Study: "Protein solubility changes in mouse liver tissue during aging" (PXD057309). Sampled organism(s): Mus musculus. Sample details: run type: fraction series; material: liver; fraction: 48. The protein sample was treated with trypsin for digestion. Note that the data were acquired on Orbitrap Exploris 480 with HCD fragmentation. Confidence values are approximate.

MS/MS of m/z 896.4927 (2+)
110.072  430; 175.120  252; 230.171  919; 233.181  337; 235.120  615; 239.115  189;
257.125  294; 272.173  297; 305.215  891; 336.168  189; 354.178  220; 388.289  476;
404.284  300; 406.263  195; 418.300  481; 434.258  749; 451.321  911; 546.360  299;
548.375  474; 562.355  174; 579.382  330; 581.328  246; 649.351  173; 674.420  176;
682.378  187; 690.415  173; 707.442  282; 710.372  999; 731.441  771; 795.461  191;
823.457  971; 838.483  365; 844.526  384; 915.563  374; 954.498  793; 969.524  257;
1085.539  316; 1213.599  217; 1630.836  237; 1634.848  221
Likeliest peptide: (+304.21)-EFELMMQQK(+304.21) - firm
Formula: C67[13C]14H132N14[15N]4O22S2 | Monoisotopic mass: 1790.9556 Da | Mass error: +8.5 ppm | Explained intensity: 52% | Bonds covered: 8 of 8 | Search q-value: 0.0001 | From protein: Guanylate-binding protein 2 (Gbp2, Q9Z0E6) | Organism: Mus musculus | Observed mass: 1790.971 Da | Residues the ladder does not order: none
Annotated peaks:
110.072  430 ?; 175.120  252 ?; 230.171  919 ?; 233.181  337 ?; 235.120  615 ?; 239.115  189 ?;
257.125  294 int. QQ; 272.173  297 ?; 305.215  891 whole tag; 336.168  189 ?; 354.178  220 ?; 388.289  476 ?;
404.284  300 ?; 406.263  195 a1; 418.300  481 ?; 434.258  749 b1; 451.321  911 y1; 546.360  299 ?;
548.375  474 ?; 562.355  174 y2-NH3; 579.382  330 y2; 581.328  246 b2; 649.351  173 ?; 674.420  176 ?;
682.378  187 a3; 690.415  173 y3-NH3; 707.442  282 y3; 710.372  999 b3; 731.441  771 ?; 795.461  191 a4;
823.457  971 b4; 838.483  365 y4; 844.526  384 ?; 915.563  374 ?; 954.498  793 b5; 969.524  257 y5;
1085.539  316 b6; 1213.599  217 b7; 1630.836  237 ?; 1634.848  221 ?